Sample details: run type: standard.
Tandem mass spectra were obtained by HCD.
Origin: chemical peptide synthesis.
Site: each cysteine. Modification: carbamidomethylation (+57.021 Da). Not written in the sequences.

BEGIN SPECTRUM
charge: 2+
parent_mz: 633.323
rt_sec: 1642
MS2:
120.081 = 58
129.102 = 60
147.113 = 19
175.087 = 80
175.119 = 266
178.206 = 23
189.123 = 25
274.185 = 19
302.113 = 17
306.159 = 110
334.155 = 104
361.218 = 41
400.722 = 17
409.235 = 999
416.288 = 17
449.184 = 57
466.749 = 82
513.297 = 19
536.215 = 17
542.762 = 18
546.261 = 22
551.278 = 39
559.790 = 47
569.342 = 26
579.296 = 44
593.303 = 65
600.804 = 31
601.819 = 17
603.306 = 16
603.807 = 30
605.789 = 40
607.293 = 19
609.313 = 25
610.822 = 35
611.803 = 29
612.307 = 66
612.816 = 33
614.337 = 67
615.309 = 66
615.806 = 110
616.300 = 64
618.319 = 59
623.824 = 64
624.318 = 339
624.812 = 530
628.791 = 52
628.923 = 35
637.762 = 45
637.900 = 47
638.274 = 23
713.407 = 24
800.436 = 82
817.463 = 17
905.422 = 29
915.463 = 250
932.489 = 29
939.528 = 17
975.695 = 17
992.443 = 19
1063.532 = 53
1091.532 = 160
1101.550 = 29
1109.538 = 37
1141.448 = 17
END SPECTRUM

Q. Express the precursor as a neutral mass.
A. The value is 1264.631 Da, the product of (m/z − 1.00728) and 2.

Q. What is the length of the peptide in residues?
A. A total of 10 residues.

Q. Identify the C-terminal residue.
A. That is arginine (R).

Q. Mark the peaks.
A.
* 175.119 = y1
* 274.185 = y2
* 361.218 = y3
* 817.463 = y7
* 409.235 = y7^2
* 932.489 = y8
* 466.749 = y8^2
* 559.790 = y9^2
* 334.155 = b2
* 449.184 = b3
* 536.215 = b4
* 905.422 = b7
* 992.443 = b8
* 1091.532 = b9
* 546.261 = b9^2
* 614.337 = y5-NH3
* 713.407 = y6-NH3
* 800.436 = y7-NH3
* 400.722 = y7-NH3^2
* 915.463 = y8-NH3
* 1101.550 = y9-NH3
* 551.278 = y9-NH3^2
* 306.159 = a2
* 1063.532 = a9
* 624.318 = precursor-H2O^2
* 624.812 = precursor-NH3^2
* 302.113 = internal-WD
* 120.081 = imm(F)

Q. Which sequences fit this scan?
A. FWDSVNRSVR (99%)

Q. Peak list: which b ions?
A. b2, b3, b4, b7, b8 and b9.

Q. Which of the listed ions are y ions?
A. y1, y2, y3, y7, y8 and y9.